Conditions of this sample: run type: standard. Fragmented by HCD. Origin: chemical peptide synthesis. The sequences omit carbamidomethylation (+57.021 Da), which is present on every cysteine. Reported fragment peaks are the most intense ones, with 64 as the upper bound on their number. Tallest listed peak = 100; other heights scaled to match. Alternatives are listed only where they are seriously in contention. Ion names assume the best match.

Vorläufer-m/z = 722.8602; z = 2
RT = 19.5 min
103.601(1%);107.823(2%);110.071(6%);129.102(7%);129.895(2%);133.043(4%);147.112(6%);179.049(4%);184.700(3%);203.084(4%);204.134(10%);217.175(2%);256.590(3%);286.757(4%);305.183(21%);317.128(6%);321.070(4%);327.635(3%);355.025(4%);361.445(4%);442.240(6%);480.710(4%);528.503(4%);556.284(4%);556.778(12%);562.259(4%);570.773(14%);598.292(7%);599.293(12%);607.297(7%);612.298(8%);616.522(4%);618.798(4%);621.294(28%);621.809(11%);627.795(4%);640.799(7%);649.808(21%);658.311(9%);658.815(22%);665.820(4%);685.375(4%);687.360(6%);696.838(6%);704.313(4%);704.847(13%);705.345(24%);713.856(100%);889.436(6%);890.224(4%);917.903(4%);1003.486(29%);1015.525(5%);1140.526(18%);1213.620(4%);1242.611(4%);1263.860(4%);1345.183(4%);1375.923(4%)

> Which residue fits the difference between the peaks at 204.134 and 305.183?
Peak-to-peak difference 101.049; matches threonine (T), residue mass 101.048.

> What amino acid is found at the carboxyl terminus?
Lysine [K].

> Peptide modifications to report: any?
The answer is no.

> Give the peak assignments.
110.071 (imm(H)), 129.102 (y1-H2O), 147.112 (y1), 203.084 (b2), 204.134 (y2), 305.183 (y3), 317.128 (b3), 442.240 (y4), 556.284 (y5), 562.259 (b10-NH3++), 570.773 (b10++), 612.298 (b11-H2O++), 621.294 (b11++), 640.799 (b12-H2O++), 649.808 (b12++), 687.360 (b6), 713.856 (parent-H2O++), 889.436 (b8), 1003.486 (b9), 1140.526 (b10)

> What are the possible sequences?
MANITRMANHTGK
Match confidence: almost certain
Close rivals: -

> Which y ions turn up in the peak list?
y1, y2, y3, y4 and y5.

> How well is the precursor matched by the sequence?
The theoretical value, m/z 722.8610, yields a relative error of -1.1 ppm.

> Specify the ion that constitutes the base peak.
m/z 713.856 represents parent-H2O++, namely the whole peptide after loss of water.

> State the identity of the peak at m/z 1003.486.
The signal at m/z 1003.486 corresponds to b9, namely the first 9 residues (MANITRMAN), charge 1+.